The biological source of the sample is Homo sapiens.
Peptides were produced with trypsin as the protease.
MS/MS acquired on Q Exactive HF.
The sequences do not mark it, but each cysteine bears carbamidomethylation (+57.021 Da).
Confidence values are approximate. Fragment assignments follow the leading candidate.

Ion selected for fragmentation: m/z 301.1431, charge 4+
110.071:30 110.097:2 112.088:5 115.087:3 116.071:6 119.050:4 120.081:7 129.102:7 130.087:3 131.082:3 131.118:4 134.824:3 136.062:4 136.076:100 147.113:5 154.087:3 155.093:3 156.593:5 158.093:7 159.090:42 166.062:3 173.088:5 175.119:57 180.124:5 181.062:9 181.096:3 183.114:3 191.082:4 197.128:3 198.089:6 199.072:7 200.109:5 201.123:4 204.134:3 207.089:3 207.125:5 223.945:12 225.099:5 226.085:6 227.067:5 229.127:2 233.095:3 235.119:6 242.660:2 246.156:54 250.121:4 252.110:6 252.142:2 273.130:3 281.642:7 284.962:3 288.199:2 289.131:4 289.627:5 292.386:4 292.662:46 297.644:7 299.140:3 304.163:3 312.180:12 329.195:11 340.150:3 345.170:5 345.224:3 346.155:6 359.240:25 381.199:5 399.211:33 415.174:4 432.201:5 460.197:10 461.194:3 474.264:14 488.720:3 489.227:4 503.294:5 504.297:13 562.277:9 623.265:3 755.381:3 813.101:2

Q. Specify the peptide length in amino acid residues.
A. Length: 9 residues.

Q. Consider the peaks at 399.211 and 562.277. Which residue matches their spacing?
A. The spacing comes out at 163.066. That corresponds to tyrosine (Y), residue mass 163.063.

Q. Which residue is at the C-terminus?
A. It is arginine (R).

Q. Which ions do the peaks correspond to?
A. y1 = 175.119 | y2 = 312.180 | y2^2+ = 156.593 | y3 = 399.211 | y3^2+ = 200.109 | y4 = 562.277 | y4^2+ = 281.642 | y7^2+ = 488.720 | y1-17 = 158.093 | y3-18 = 381.199 | y4-17^2+ = 273.130 | b3-18 = 345.170 | b3-17 = 346.155 | b3-18^2+ = 173.088 | b4-17 = 460.197 | b5-17 = 623.265 | internal SH-18 = 207.089 | internal PH-28 = 207.125 | internal SH = 225.099 | internal PH = 235.119 | internal HN = 252.110 | internal HNY = 415.174 | immonium H = 110.071 | immonium R-17 = 112.088 | immonium Y = 136.076

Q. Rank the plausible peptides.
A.
1. QPHNYYSHR	very high

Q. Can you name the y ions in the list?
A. y1, y2, y3, y4 and y7.

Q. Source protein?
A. Laminin subunit beta-3 (LAMB3, Q13751), residues 73 to 81.

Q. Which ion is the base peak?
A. m/z 136.076 is labelled immonium Y, which refers to the immonium ion of tyrosine.